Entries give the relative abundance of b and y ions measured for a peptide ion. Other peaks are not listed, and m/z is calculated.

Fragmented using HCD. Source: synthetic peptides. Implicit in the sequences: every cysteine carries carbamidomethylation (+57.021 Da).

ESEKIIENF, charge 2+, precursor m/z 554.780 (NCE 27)
166.086   999 "y1"
217.082   50 "b2"
280.129   579 "y2"
409.172   150 "y3"
472.240   40 "b8++"
474.219   100 "b4"
522.256   50 "y4"
587.304   220 "b5"
700.388   260 "b6"
763.435   70 "y6"
829.430   360 "b7"
892.477   150 "y7"
943.473   270 "b8"
979.509   90 "y8"

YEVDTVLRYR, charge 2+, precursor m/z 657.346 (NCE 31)
175.119   160 "y1"
293.113   400 "b2"
338.182   80 "y2"
392.182   30 "b3"
404.245   999 "y6++"
461.759   50 "y7++"
494.283   30 "y3"
507.209   30 "b4"
511.293   500 "y8++"
575.814   80 "y9++"
607.367   50 "y4"
608.256   20 "b5"
706.436   30 "y5"
807.484   60 "y6"
922.510   50 "y7"
976.510   70 "b8"
1021.579   70 "y8"
1139.573   70 "b9"

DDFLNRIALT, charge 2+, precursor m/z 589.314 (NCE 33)
120.066   519 "y1"
231.061   390 "b2"
233.150   390 "y2"
304.187   10 "y3"
378.130   320 "b3"
381.182   270 "b6++"
437.725   40 "b7++"
473.243   50 "b8++"
491.214   30 "b4"
573.372   100 "y5"
687.415   649 "y6"
761.358   410 "b6"
800.499   569 "y7"
874.442   260 "b7"
945.479   999 "b8"
947.567   200 "y8"
1058.563   270 "b9"

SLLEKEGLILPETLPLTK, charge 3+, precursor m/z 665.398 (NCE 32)
147.113   40 "y1"
201.123   110 "b2"
248.160   90 "y2"
314.207   40 "b3"
361.245   10 "y3"
435.750   10 "b8++"
443.250   40 "b4"
449.766   839 "y8++"
458.297   559 "y4"
506.308   50 "y9++"
571.381   70 "y5"
672.429   240 "y6"
700.388   40 "b6"
757.409   60 "b7"
801.472   180 "y7"
870.493   370 "b8"
897.535   30 "y16++"
898.524   999 "y8"
983.577   420 "b9"
1011.608   70 "y9"
1096.661   90 "b10"
1124.693   20 "y10"
1294.798   10 "y12"

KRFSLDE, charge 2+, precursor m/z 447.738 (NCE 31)
148.060   999 "y1"
263.087   709 "y2"
316.698   130 "b5++"
374.211   769 "b6++"
519.304   260 "b4"
632.388   569 "b5"
747.415   729 "b6"
766.373   160 "y6"

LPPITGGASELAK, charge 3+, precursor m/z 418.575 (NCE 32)
147.113   773 "y1"
211.144   358 "b2"
218.150   735 "y2"
274.158   75 "y5++"
308.197   132 "b3"
309.676   38 "y6++"
331.234   528 "y3"
338.187   19 "y7++"
421.281   38 "b4"
460.277   264 "y4"
522.290   38 "y11++"
547.309   999 "y5"
570.817   94 "y12++"
618.346   622 "y6"
675.367   207 "y7"
732.389   170 "y8"
833.436   75 "y9"